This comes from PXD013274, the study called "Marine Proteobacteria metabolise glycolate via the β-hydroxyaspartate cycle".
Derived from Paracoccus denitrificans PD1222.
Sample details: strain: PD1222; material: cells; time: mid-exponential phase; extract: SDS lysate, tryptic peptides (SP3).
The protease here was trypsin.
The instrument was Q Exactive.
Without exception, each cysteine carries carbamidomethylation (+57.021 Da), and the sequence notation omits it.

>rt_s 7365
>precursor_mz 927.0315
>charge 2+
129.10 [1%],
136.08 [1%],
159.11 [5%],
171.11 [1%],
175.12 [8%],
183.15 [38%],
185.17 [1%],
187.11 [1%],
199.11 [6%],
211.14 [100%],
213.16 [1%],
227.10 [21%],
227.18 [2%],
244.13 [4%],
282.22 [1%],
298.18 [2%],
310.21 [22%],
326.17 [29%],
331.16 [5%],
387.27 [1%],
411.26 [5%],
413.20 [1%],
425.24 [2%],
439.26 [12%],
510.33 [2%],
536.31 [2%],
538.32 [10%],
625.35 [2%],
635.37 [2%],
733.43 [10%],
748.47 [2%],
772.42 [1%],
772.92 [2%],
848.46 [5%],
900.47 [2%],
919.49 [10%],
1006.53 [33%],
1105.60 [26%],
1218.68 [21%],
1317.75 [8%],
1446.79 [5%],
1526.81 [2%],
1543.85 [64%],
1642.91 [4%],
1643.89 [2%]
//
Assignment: PLVPEVLVSADQFAVIR
Estimated probability: 99%
Alternatives: none
Chemical formula: C86H141N21O24
Theoretical neutral mass: 1852.0458 Da
Explained intensity: 94%
Backbone bonds with an ion: 12 of 16
Source protein: Diaminopimelate decarboxylase (lysA, A1B3L8)
Species: Paracoccus denitrificans
Precursor neutral mass: 1852.048 Da
Ions assigned: 175.12 = y1, 387.27 = y3, 733.43 = y6, 848.46 = y7, 919.49 = y8, 1006.53 = y9, 1105.60 = y10, 1218.68 = y11, 1317.75 = y12, 1446.79 = y13, 1543.85 = y14, 772.42 = y14^2, 1642.91 = y15, 211.14 = b2, 310.21 = b3, 536.31 = b5, 635.37 = b6, 748.47 = b7, 1526.81 = y14-NH3, 183.15 = a2, 282.22 = a3, 159.11 = int(VS-CO), 171.11 = int(AV), 185.17 = int(LV-CO), 187.11 = int(VS), 199.11 = int(PE-CO), 213.16 = int(LV), 227.10 = int(PE), 326.17 = int(VPE), 425.24 = int(VPEV), 439.26 = int(LVPE), 538.32 = int(PEVLV), 625.35 = int(PEVLVS), 772.92 = y14^2 13C